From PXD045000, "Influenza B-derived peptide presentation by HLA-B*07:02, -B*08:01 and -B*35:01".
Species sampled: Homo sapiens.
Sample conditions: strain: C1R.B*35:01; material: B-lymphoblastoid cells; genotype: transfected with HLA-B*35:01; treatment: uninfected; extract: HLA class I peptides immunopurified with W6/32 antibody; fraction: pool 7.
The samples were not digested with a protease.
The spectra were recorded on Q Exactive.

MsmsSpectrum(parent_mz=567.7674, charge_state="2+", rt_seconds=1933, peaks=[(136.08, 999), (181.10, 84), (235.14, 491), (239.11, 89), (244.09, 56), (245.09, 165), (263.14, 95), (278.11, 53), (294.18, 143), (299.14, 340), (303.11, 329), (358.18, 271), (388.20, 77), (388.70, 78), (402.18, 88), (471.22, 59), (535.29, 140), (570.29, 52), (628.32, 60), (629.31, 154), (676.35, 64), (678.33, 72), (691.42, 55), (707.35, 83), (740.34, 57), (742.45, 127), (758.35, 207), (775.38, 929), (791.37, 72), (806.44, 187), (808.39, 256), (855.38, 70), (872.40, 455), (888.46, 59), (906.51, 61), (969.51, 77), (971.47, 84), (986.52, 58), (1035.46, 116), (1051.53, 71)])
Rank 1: VYNENLVHM(ox)
Certainty: secure
Modifications: oxidation on M9 | Molecular formula: C49H75N13O16S | Bond coverage: 6 of 8 | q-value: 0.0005 | Protein: Pre-mRNA-splicing factor SPF27 (BCAS2, O75934) | Location: 137-145 | Organism: Homo sapiens | Measured neutral mass: 1133.520 Da
Peaks accounted for:
immonium Y 136.08
a2 235.14
y2-CH4SO 239.11
internal NE 244.09
b2 263.14
internal YN 278.11
y2 303.11
y3 402.18
internal NENL 471.22
y5 629.31
y6-H2O 740.34
y6 758.35
y7-CH4SO 808.39
y7-NH3 855.38
y7 872.40
y8 1035.46
Likely co-fragmented peptide: M(ox)PIPGGNQRF, charge 2, m/z 566.78; its peaks: b2 245.09, b3 358.18, y6 678.33, y7 775.38, y8 888.46